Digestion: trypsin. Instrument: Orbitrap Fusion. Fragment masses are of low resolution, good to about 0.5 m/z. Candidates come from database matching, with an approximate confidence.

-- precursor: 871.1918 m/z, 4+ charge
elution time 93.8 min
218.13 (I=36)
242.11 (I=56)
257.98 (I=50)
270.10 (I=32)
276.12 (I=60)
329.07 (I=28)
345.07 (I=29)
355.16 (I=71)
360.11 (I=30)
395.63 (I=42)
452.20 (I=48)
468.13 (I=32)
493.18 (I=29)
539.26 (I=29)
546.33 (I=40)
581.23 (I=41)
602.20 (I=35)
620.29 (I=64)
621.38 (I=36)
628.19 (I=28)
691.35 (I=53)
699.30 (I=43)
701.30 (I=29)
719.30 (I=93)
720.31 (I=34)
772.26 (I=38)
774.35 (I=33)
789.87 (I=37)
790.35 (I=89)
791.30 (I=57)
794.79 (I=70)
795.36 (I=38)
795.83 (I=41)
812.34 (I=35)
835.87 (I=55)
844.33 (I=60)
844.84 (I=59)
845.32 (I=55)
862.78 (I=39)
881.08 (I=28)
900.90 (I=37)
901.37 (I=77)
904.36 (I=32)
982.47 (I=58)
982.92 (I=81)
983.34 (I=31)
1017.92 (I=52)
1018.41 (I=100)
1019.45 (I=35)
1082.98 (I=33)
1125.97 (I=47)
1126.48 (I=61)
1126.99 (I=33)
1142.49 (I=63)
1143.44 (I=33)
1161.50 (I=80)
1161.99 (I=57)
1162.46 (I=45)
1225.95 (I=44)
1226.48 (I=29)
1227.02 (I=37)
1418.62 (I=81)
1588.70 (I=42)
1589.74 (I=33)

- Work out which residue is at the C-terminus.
  Lysine [K].

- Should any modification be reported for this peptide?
  Yes, list carbamidomethylation on C27.

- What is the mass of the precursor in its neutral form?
  3480.738 Da = 4 × (m/z − 1.00728).

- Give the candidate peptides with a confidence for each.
  FQSSAVVALQEASEAYLVGLFEDTNLC(cam)AIHAK (firm, 99%)

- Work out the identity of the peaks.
  * 218.13 = y2
* 276.12 = b2
* 345.07 = b3-H2O
* 355.16 = y3
* 468.13 = y4
* 493.18 = a5
* 539.26 = y5
* 602.20 = b6-H2O
* 620.29 = b6
* 699.30 = y6
* 701.30 = b7-H2O
* 719.30 = b7
* 720.31 = b7 isotope
* 790.35 = b8
* 791.30 = b8 isotope
* 812.34 = y7
* 901.37 = y16++
* 982.92 = y17++
* 1018.41 = y18++
* 1082.98 = y19++
* 1126.48 = y20++
* 1142.49 = y10
* 1143.44 = y10 isotope
* 1161.50 = y21++
* 1225.95 = y22++
* 1418.62 = y12
* 1588.70 = y14
* 1589.74 = y14 isotope

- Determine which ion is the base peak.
  That peak, m/z 1018.41, is y18++: the last 18 residues (AYLVGLFEDTNLCAIHAK), charge 2+.

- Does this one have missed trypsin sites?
  None present.

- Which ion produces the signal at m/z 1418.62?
  m/z 1418.62 is due to y12, that is, the last 12 residues (FEDTNLCAIHAK), charge 1+.

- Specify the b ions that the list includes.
  b2, b6, b7 and b8.